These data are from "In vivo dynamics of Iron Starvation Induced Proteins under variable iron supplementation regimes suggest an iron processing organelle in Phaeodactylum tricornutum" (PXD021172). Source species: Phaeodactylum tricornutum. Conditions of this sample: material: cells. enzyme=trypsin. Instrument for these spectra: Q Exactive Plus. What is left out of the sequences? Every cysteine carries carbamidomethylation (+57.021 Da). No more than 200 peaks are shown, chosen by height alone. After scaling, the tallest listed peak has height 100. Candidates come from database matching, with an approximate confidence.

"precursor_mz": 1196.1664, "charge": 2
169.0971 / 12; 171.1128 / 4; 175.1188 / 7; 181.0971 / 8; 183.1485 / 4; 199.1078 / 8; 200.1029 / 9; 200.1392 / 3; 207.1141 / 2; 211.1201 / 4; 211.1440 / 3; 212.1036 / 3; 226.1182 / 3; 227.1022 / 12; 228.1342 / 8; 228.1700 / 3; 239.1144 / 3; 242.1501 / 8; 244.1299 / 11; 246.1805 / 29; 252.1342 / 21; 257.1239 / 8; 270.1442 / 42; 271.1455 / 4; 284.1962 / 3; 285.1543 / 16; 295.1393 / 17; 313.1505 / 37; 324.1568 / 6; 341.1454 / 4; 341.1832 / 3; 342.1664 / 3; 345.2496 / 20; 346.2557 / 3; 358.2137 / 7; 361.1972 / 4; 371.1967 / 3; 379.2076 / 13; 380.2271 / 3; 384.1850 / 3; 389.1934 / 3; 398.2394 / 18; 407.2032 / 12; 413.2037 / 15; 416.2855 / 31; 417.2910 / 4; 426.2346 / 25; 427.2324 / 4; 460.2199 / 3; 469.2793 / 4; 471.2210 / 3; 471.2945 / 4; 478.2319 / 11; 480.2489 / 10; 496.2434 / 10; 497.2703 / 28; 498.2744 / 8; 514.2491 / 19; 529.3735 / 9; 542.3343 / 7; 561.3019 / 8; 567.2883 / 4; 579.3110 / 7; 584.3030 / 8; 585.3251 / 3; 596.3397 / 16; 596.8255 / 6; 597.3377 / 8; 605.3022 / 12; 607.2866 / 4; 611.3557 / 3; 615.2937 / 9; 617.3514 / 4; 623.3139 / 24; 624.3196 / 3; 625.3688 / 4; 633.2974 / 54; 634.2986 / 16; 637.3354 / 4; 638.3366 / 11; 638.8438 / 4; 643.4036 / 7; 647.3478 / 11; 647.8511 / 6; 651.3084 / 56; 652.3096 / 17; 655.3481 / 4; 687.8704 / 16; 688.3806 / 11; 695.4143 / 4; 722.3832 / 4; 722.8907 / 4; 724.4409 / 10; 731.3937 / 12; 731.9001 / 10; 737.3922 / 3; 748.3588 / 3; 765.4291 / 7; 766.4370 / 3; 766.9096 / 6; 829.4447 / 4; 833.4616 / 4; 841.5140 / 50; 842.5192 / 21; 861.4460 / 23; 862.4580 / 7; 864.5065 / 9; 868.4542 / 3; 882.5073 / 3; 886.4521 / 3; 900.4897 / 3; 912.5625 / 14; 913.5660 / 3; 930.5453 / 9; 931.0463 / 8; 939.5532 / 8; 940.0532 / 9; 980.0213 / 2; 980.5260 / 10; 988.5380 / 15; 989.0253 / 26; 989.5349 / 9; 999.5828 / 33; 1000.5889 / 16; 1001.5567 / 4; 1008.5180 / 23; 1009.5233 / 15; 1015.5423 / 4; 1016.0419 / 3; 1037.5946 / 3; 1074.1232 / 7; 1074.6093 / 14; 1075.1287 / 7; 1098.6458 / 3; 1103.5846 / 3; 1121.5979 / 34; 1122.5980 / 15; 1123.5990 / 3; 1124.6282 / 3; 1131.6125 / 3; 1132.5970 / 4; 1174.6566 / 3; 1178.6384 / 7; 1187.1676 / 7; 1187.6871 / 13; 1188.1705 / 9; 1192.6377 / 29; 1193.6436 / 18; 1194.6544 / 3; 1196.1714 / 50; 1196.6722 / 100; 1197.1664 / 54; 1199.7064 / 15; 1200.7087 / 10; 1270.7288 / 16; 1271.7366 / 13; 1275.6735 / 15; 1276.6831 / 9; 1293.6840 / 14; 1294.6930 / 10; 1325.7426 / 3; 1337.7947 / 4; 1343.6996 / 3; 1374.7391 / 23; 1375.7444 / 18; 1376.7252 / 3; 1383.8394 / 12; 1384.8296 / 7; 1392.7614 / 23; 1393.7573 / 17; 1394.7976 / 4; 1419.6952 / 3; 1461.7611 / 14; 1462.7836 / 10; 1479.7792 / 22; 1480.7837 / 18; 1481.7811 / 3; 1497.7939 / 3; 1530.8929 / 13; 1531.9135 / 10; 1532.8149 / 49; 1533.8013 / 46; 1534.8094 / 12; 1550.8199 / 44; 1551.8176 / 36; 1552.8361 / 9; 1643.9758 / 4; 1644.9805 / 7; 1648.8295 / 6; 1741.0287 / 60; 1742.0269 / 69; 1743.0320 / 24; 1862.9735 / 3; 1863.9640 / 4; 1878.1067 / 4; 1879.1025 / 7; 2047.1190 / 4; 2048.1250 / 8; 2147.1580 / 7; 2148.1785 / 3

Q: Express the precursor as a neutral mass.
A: Neutral mass: 2390.318 Da; formula: (m/z − 1.00728) × 2.

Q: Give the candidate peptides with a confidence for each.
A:
- [+42.0106]-TTPATHPIFLATVSAPTNIAVVK: near certain, 99%

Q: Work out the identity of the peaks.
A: 246.1805 -> y2, 345.2496 -> y3, 416.2855 -> y4, 529.3735 -> y5, 643.4036 -> y6, 841.5140 -> y8, 912.5625 -> y9, 999.5828 -> y10, 1098.6458 -> y11, 1199.7064 -> y12, 1270.7288 -> y13, 1383.8394 -> y14, 1530.8929 -> y15, 1643.9758 -> y16, 1741.0287 -> y17, 1878.1067 -> y18, 939.5532 -> y18++, 1074.1232 -> y21++, 1124.6282 -> y22++, 342.1664 -> b3, 413.2037 -> b4, 514.2491 -> b5, 651.3084 -> b6, 748.3588 -> b7, 861.4460 -> b8, 1008.5180 -> b9, 1121.5979 -> b10, 1192.6377 -> b11, 596.8255 -> b11++, 1293.6840 -> b12, 647.3478 -> b12++, 1392.7614 -> b13, 1479.7792 -> b14, 1550.8199 -> b15, 1862.9735 -> b18, 988.5380 -> b19++, 2047.1190 -> b20, 228.1700 -> y2-H2O, 930.5453 -> y18-H2O++, 227.1022 -> b2-H2O, 324.1568 -> b3-H2O, 496.2434 -> b5-H2O, 633.2974 -> b6-H2O, 1103.5846 -> b10-H2O, 1275.6735 -> b12-H2O, 638.3366 -> b12-H2O++, 1374.7391 -> b13-H2O, 687.8704 -> b13-H2O++, 1461.7611 -> b14-H2O, 731.3937 -> b14-H2O++, 1532.8149 -> b15-H2O, 766.9096 -> b15-H2O++, 980.0213 -> b19-NH3++, 1015.5423 -> b20-NH3++, 623.3139 -> a6, 980.5260 -> a9, 1187.1676 -> p-H2O++, 1196.1714 -> p++, 169.0971 -> internal PA, 171.1128 -> internal AV, 181.0971 -> internal TP-H2O, 183.1485 -> internal PI-CO, 199.1078 -> internal TP, 200.1392 -> internal NI-CO, 211.1201 -> internal TH-CO, 211.1440 -> internal PI, 228.1342 -> internal NI, 239.1144 -> internal TH, 252.1342 -> internal TPA-H2O, 270.1442 -> internal TPA, 284.1962 -> internal IAV, 295.1393 -> internal PTN-H2O, 313.1505 -> internal PTN, 358.2137 -> internal PIF, 398.2394 -> internal NIAV, 407.2032 -> internal PATH, 426.2346 -> internal PTNI, 471.2945 -> internal PIFL, 497.2703 -> internal PTNIA, 542.3343 -> internal PIFLA, 596.3397 -> internal PTNIAV, 271.1455 -> internal TPA 13C, 346.2557 -> y3 13C, 417.2910 -> y4 13C, 498.2744 -> internal PTNIA 13C, 597.3377 -> internal PTNIAV 13C, 624.3196 -> a6 13C, 634.2986 -> b6-H2O 13C, 638.8438 -> b12-H2O++ 13C, 647.8511 -> b12++ 13C, 652.3096 -> b6 13C, 731.9001 -> b14-H2O++ 13C, 842.5192 -> y8 13C, 913.5660 -> y9 13C, 931.0463 -> y18-H2O++ 13C, 940.0532 -> y18++ 13C, 1000.5889 -> y10 13C, 1009.5233 -> b9 13C, 1016.0419 -> b20-NH3++ 13C, 1122.5980 -> b10 13C, 1123.5990 -> b10 13C2, 1193.6436 -> b11 13C, 1194.6544 -> b11 13C2, 1196.6722 -> p++ 13C, 1197.1664 -> p++ 13C2, 1200.7087 -> y12 13C, 1271.7366 -> y13 13C, 1276.6831 -> b12-H2O 13C, 1294.6930 -> b12 13C, 1375.7444 -> b13-H2O 13C, 1393.7573 -> b13 13C, 1480.7837 -> b14 13C, 1481.7811 -> b14 13C2, 1551.8176 -> b15 13C, 1644.9805 -> y16 13C, 1742.0269 -> y17 13C, 1743.0320 -> y17 13C2, 1863.9640 -> b18 13C, 1879.1025 -> y18 13C, 2048.1250 -> b20 13C

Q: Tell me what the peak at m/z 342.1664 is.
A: It is b3 at m/z 342.1664: the first 3 residues (TTP), charge 1+.

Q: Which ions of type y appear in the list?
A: y2, y3, y4, y5, y6, y8, y9, y10, y11, y12, y13, y14, y15, y16, y17, y18, y21 and y22.

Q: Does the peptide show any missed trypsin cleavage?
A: No missed sites.

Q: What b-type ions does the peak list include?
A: b3, b4, b5, b6, b7, b8, b9, b10, b11, b12, b13, b14, b15, b18, b19 and b20.